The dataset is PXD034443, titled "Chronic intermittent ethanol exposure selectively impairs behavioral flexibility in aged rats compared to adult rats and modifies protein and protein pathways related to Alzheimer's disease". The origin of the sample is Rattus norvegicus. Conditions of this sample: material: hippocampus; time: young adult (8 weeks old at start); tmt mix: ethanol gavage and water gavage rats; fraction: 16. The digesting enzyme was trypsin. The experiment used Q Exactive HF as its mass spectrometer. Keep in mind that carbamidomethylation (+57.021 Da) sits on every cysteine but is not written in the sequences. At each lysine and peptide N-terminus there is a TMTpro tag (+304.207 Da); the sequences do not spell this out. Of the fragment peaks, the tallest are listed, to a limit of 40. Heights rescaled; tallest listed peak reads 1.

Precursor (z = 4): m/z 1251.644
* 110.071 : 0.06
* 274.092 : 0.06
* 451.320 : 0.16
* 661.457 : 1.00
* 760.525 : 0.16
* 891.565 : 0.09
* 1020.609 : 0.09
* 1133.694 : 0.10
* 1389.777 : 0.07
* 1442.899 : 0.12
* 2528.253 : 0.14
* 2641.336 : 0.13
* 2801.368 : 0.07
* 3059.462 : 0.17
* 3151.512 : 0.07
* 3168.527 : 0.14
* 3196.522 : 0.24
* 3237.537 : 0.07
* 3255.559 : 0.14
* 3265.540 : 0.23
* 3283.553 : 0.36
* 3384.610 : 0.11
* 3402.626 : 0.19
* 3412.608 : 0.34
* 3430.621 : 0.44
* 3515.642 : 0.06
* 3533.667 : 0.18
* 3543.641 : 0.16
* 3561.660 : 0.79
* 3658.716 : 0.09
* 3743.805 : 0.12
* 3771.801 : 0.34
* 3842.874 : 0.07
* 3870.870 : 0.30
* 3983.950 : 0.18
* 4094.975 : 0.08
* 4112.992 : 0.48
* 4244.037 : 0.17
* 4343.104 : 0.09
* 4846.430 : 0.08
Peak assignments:
imm. H 110.071
y1+ 451.320
y3+ 661.457
y4+ 760.525
y5+ 891.565
y6+ 1020.609
y7+ 1133.694
b10+ 1389.777
y10+ 1442.899
b20+ 2528.253
b21+ 2641.336
b22+ 2801.368
b25+ 3059.462
a26+ 3168.527
b26+ 3196.522
a27+ 3255.559
b27-H2O+ 3265.540
b27+ 3283.553
a28+ 3402.626
b28-H2O+ 3412.608
b28+ 3430.621
a29+ 3533.667
b29-H2O+ 3543.641
b29+ 3561.660
b30+ 3658.716
a31+ 3743.805
b31+ 3771.801
a32+ 3842.874
b32+ 3870.870
b33+ 3983.950
b34-H2O+ 4094.975
b34+ 4112.992
b35+ 4244.037
b36+ 4343.104
Top candidate: LNQATVTSNRPGLFYGQCSEICGSNHSFMPIVLEMVPLK (probable)
Modified residues: only the fixed ones
Calculated monoisotopic mass: 5002.5463 Da
Matched intensity: 94%
Cleavages seen: 17 of 38
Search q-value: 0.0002
Source protein: Cytochrome c oxidase subunit 2 (Mt-co2, P00406)
Position in protein: 179-217
Taxon: Rattus norvegicus
Stretches of unproven order: L1-R10, P11-E20, G23-N25, P37-L38